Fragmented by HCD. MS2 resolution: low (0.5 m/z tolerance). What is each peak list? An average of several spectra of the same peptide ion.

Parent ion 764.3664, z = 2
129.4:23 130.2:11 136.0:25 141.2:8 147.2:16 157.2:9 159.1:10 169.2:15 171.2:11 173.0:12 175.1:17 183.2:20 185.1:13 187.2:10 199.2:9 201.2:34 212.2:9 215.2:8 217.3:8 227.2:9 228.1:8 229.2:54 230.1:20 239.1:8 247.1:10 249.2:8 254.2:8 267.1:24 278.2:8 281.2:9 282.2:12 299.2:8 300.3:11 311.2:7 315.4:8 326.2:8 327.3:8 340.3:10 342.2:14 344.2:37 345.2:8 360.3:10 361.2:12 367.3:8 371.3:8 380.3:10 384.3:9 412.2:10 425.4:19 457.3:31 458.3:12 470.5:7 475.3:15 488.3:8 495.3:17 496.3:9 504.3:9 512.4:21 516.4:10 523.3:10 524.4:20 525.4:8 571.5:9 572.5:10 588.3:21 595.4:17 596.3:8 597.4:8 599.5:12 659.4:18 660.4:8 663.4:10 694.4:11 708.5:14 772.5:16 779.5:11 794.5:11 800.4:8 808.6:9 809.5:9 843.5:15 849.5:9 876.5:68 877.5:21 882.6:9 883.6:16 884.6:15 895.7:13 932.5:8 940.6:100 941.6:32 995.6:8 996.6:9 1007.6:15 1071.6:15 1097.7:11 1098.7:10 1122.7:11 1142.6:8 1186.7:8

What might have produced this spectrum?
LDLDMPALAYM(+15.99)MK 85%; else LDLDMPALAYMM(+15.99)K 10%

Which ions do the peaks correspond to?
[(940.6, "y8 or b9"), (229.2, "b2"), (201.2, "a2"), (457.3, "b4"), (136.0, "imm(Y)"), (588.3, "y4 or b5"), (425.4, "y3"), (659.4, "y5"), (772.5, "y6"), (147.2, "y1"), (843.5, "y7"), (1071.6, "y9"), (342.2, "b3"), (458.3, "b4 M+1"), (278.2, "y2"), (1186.7, "y10"), (660.4, "y5 M+1")]

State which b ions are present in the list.
b2, b3 and b4.

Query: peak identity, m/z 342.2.
The ion b3 gives the peak at m/z 342.2; it corresponds to the first 3 residues (LDL), charge 1+.

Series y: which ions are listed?
y1, y2, y3, y5, y6, y7, y9 and y10.